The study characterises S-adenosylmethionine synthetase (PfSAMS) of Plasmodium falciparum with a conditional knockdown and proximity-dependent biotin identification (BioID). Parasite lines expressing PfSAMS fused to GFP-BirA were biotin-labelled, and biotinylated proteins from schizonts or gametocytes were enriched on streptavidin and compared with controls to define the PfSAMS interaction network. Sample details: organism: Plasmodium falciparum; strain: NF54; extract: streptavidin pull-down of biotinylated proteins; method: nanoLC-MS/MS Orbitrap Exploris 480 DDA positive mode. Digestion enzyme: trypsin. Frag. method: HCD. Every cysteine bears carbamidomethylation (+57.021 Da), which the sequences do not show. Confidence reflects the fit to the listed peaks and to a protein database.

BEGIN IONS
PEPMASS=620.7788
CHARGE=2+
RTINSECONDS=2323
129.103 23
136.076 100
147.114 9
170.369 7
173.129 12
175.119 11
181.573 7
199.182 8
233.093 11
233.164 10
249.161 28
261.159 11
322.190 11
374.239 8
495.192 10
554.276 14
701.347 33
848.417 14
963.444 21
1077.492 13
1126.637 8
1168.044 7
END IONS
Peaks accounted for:
* 175.119 = y_1 +R
* 322.190 = y_2 +F
* 554.276 = y_4 +TM
* 701.347 = y_5 +F
* 848.417 = y_6 +F
* 963.444 = y_7 +D
* 1077.492 = y_8 +N
* 136.076 = immonium Y
Assignment: YNDFFTMFR
Est. probability: 99%
Mods: none
Elemental formula: C59H77N13O15S
Error: +3.8 ppm
Bonds covered: 7 of 8
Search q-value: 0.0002
Residues whose order the peaks leave open: T6-M7